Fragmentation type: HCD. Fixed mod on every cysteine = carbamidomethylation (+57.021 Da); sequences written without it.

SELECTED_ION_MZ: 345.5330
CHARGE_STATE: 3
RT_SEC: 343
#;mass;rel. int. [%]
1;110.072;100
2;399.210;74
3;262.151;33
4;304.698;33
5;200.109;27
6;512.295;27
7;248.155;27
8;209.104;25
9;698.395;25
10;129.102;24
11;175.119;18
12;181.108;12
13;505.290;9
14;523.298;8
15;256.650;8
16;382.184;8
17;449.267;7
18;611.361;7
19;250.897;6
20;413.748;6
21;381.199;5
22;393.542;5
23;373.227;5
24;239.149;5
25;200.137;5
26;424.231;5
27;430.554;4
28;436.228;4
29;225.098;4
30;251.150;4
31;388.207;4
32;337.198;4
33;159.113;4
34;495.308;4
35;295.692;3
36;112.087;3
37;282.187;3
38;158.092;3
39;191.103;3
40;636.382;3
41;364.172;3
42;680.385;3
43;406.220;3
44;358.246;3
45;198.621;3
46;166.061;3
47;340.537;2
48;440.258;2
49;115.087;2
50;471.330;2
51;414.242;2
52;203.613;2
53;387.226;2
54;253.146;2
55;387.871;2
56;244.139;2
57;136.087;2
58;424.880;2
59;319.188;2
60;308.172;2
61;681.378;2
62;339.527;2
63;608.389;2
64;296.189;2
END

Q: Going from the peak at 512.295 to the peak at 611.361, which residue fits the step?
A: Observed 99.066, residue mass 99.068, matched to valine (V).

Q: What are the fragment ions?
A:
* 175.119 = y1 +R
* 262.151 = y2 +S
* 399.210 = y3 +H
* 200.109 = y3^2+
* 512.295 = y4 +I
* 256.650 = y4^2+
* 611.361 = y5 +V
* 698.395 = y6 +S
* 413.748 = y7^2+ +K
* 449.267 = y8^2+ +A
* 209.104 = b2 +HA
* 337.198 = b3 +K
* 424.231 = b4 +S
* 523.298 = b5 +V
* 636.382 = b6 +I
* 387.226 = b7^2+ +H
* 158.092 = y1-17
* 244.139 = y2-18
* 381.199 = y3-18
* 382.184 = y3-17
* 191.103 = y3-18^2+
* 680.385 = y6-18
* 440.258 = y8-18^2+
* 319.188 = b3-18
* 406.220 = b4-18
* 203.613 = b4-18^2+
* 505.290 = b5-18
* 253.146 = b5-18^2+
* 181.108 = a2
* 608.389 = a6
* 339.527 = precursor-18^3+
* 225.098 = int HS
* 251.150 = int IH
* 110.072 = imm. H
* 112.087 = imm. R-17

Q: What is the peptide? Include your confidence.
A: HAKSVIHSR (99%)